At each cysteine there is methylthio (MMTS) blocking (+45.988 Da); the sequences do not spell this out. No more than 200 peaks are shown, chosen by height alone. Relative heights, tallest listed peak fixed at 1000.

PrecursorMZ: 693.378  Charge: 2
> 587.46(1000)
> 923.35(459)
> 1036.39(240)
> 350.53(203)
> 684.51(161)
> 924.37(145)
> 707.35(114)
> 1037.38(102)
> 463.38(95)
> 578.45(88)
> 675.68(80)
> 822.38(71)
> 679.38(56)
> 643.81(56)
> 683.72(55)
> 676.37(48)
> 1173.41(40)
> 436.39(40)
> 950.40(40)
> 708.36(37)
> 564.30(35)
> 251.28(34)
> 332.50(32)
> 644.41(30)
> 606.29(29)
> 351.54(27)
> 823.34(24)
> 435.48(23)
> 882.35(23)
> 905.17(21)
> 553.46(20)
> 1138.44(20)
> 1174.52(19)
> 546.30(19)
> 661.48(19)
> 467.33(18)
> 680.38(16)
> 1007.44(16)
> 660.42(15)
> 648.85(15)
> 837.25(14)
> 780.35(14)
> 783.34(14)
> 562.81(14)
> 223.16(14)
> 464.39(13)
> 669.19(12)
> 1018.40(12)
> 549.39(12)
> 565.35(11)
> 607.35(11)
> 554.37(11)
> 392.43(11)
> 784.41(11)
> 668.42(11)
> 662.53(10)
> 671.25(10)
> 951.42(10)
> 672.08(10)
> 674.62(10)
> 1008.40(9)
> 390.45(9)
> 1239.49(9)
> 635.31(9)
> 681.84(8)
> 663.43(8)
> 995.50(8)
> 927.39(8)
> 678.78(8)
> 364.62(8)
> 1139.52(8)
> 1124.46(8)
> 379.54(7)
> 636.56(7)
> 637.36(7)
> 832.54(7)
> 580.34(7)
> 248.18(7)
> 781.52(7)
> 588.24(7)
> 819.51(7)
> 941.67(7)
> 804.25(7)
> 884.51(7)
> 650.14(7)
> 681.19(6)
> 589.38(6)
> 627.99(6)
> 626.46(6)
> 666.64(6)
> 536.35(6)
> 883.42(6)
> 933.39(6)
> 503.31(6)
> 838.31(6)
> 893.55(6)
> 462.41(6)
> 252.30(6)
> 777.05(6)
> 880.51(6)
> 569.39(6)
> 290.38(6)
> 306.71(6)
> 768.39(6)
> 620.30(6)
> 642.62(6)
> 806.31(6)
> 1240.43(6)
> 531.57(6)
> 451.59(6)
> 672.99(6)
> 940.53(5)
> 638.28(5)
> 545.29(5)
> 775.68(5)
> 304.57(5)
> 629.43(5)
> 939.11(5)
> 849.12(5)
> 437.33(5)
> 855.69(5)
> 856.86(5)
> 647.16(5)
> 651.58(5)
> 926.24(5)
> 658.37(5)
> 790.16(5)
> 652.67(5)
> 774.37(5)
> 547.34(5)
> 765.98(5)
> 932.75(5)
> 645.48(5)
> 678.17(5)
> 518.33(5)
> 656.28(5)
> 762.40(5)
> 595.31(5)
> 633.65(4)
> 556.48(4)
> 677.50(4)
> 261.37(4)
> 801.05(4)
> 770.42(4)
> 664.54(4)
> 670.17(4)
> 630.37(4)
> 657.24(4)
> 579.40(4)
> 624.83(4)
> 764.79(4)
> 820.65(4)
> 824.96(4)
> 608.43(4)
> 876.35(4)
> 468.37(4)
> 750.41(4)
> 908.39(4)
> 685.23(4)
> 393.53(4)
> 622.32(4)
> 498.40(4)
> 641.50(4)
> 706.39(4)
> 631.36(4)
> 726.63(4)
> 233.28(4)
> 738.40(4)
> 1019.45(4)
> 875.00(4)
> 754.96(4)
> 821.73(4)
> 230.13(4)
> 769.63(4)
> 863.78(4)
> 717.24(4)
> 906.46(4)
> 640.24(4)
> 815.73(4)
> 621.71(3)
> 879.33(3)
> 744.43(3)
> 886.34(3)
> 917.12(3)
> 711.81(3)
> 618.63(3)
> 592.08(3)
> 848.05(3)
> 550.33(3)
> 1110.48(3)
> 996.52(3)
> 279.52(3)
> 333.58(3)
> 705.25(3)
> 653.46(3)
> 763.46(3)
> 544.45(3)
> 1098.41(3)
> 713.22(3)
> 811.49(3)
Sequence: VLHITDTGIGMTK
How sure: very strong, 99%
Elemental formula: C60H104N16O19S; Calculated monoisotopic mass: 1384.7384 Da; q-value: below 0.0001; Protein match: Heat shock protein 83 (BEMITA_LOCUS7799, A0A7S5HG21); Protein positions: 147-159; Precursor neutral mass: 1384.741 Da
Explained peaks:
350.53,b3
351.54,b3 M+1
436.39,y4
437.33,y4 M+1
463.38,b4
464.39,b4 M+1
564.30,b5
565.35,b5 M+1
578.45,y11-18^2+
587.46,y11^2+
606.29,y6
607.35,y6 M+1
643.81,y12^2+
679.38,b6
680.38,b6 M+1
684.51,parent-18^2+
707.35,y7
708.36,y7 M+1
822.38,y8
823.34,y8 M+1
923.35,y9
924.37,y9 M+1
950.40,b9
951.42,b9 M+1
1036.39,y10
1037.38,y10 M+1
1173.41,y11
1174.52,y11 M+1

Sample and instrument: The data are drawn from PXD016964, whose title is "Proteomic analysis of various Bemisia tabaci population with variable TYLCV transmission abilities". The sample was obtained from Bemisia tabaci. Sample details: material: whole adult insects; medium: cotton seedlings. The proteins underwent trypsin digestion. Analysis was carried out on LTQ Orbitrap Velos. Low-resolution MS/MS; allow 0.5 m/z on fragment masses.